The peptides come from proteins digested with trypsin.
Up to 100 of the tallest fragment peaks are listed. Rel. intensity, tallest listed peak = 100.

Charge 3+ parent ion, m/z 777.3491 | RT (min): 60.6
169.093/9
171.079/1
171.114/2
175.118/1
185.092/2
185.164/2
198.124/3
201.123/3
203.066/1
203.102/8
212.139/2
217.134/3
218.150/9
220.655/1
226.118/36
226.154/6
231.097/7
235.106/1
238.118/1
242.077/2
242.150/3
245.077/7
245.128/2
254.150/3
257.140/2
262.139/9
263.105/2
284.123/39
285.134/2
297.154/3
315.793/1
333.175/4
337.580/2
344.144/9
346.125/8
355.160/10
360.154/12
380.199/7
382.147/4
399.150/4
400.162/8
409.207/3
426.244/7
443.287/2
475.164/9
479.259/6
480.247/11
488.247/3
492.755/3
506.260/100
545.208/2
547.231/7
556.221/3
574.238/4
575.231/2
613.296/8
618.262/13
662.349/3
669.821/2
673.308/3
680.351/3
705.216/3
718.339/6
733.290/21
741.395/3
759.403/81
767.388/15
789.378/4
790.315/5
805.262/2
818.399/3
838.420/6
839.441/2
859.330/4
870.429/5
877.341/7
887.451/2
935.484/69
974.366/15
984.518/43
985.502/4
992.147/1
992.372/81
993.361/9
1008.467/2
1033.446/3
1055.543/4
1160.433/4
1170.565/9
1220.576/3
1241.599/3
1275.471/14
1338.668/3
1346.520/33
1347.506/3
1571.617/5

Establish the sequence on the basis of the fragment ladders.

Precursor record: m/z 777.3491 | charge 3+ | neutral mass 2329.025 Da.

y ladder (C-terminus first), start = water + proton (19.018):
y2 262.139: +243.121 = a gap consistent with D + K, or R + S
y3 409.207: +147.068 = F
y4 506.260: +97.053 = P
y(n) 662.349: +156.089 = a gap consistent with R, or G + V
y(n) 759.403: +97.054 = P
y(n) 887.451: +128.048 = Q
y(n) 984.518: +97.067 = P
y(n) 1055.543: +71.025 = A
y(n) 1170.565: +115.022 = D
y(n) 1241.599: +71.034 = A
y(n) 1338.668: +97.069 = P
Remaining mass between the last y ion and MH+: 991.36 = an unread stretch

b series, read from the N-terminus, starting from a proton (1.007):
b2 285.134: +284.127 = a gap consistent with F + H
b3 400.162: +115.028 = D
b4 547.231: +147.069 = F
b5 618.262: +71.031 = A
b6 733.290: +115.028 = D
b7 790.315: +57.025 = G
b8 877.341: +87.026 = S
b9 992.372: +115.031 = D
b(n) 1275.471: +283.099 = an unread stretch
b(n) 1346.520: +71.049 = A
b(n) 1571.617: +225.097 = a gap consistent with P + Q

Sequence with mass gaps: [284.127 Da]DFADGSDPADAPQP[156.089 Da]PF[243.121 Da].

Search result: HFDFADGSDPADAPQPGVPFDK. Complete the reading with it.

284.127 Da is HF, whose residues add up to 284.127.
156.089 Da is GV, whose residues add up to 156.090.
243.121 Da is DK, whose residues add up to 243.122.
The peptide's calculated mass is 2329.029 Da.

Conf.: 0.99
Assignments:
| m/z | ion |
|---|---|
| 198.124 | internal-PQ-28 |
| 203.066 | internal-SD |
| 217.134 | internal-PF-28 |
| 226.118 | internal-PQ |
| 245.128 | internal-PF |
| 254.150 | internal-PGV |
| 257.140 | a2 |
| 262.139 | y2 |
| 284.123 | internal-DPA |
| 285.134 | b2 |
| 297.154 | internal-APQ |
| 355.160 | internal-PADA |
| 360.154 | internal-PFD |
| 380.199 | y7^2 |
| 382.147 | b3-18 |
| 399.150 | internal-DPAD |
| 400.162 | b3 |
| 409.207 | y3 |
| 479.259 | internal-PQPGV |
| 488.247 | y4-18 |
| 492.755 | y9^2 |
| 506.260 | y4 |
| 545.208 | b10^2 |
| 547.231 | b4 |
| 613.296 | internal-PGVPFD |
| 618.262 | b5 |
| 662.349 | y6 |
| 718.339 | y14-18^2 |
| 733.290 | b6 |
| 741.395 | y7-18 |
| 759.403 | y7 |
| 790.315 | b7 |
| 859.330 | b8-18 |
| 870.429 | y8-17 |
| 877.341 | b8 |
| 887.451 | y8 |
| 974.366 | b9-18 |
| 984.518 | y9 |
| 992.372 | b9 |
| 1055.543 | y10 |
| 1170.565 | y11 |
| 1241.599 | y12 |
| 1275.471 | b12 |
| 1338.668 | y13 |
| 1346.520 | b13 |
| 1571.617 | b15 |